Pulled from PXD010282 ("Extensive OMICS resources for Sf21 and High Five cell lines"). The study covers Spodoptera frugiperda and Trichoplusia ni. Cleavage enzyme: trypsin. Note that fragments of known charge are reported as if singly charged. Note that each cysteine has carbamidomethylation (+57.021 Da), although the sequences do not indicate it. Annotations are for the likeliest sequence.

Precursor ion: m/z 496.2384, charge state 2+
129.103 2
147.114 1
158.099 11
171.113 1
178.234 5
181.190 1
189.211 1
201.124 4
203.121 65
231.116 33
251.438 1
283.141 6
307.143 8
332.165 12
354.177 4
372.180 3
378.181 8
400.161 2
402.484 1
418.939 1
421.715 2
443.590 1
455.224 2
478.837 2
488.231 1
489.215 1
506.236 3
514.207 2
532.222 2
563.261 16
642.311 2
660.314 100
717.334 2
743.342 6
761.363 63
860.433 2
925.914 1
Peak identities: 147.11 y1 +K; 307.14 y2 +C; 378.18 y3 +A; 506.24 y4 +Q; 563.26 y5 +G; 660.31 y6 +P; 761.36 y7 +T; 860.43 y8 +V; 231.12 b2 +MV; 332.17 b3 +T; 129.10 y1-18; 488.23 y4-18; 489.22 y4-17; 372.18 y7-18^2+; 421.72 y8-18^2+; 203.12 a2; 201.12 internal VT; 283.14 internal PGQ; 354.18 internal PGQA; 514.21 internal PGQAC
Peptide call: MVTPGQACK, very strong
Mods: only the fixed ones
Calculated monoisotopic mass: 990.4627 Da
Error: -0.4 ppm
Intensity explained: 89%
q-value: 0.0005
Source protein: Fructose-bisphosphate aldolase (LOC113493218, A0A7E5VF44)
Taxon: Trichoplusia ni
Cleavage: one end was not made by the enzyme
Stretches of unproven order: none